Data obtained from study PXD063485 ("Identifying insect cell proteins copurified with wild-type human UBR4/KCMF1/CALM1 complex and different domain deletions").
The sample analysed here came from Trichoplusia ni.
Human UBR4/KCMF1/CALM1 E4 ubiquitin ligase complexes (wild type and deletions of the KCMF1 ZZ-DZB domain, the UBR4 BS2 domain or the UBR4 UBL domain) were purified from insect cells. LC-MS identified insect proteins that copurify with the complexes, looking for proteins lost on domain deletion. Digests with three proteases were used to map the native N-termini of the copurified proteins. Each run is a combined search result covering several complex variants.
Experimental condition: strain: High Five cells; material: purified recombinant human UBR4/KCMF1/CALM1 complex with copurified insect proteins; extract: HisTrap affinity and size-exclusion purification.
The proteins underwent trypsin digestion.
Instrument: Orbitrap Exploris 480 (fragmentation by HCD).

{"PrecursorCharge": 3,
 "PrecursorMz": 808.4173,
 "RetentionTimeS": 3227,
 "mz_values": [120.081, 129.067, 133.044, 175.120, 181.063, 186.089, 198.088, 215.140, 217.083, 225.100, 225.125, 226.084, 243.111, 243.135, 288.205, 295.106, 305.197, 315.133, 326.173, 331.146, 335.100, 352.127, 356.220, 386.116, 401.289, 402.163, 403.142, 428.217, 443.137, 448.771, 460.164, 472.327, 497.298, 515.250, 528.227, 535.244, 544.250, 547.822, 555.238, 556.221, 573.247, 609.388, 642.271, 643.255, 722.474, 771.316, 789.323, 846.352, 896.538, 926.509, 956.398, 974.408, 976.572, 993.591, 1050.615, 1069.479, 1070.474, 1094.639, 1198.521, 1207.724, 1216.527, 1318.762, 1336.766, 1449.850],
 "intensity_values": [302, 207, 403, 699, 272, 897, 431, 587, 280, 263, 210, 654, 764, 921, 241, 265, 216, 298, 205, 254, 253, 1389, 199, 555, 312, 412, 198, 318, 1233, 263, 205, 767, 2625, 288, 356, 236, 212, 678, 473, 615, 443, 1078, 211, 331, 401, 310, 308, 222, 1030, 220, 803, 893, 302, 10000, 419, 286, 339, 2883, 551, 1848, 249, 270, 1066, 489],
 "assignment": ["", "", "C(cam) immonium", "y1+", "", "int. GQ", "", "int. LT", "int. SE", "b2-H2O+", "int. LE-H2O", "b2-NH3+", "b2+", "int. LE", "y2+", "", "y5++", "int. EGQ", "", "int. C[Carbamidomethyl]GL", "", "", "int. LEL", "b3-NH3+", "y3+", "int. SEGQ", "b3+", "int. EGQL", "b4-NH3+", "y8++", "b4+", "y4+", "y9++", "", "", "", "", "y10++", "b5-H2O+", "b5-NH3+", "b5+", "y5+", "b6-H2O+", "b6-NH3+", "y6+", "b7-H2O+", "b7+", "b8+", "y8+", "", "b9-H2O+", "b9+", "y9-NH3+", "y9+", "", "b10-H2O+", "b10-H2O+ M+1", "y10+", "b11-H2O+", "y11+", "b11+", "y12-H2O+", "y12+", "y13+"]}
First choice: QNC[Carbamidomethyl]GLSEGQLELTPSSLHALIR
Posterior probability: 99%
Elemental formula: C102H171N31O35S | Calculated monoisotopic mass: 2422.2275 Da | Error: +1.1 ppm | Intensity explained: 89% | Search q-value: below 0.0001 | Organism: Trichoplusia ni | Observed mass: 2422.230 Da | Residues the ladder does not order: Q1-N2, S6-E7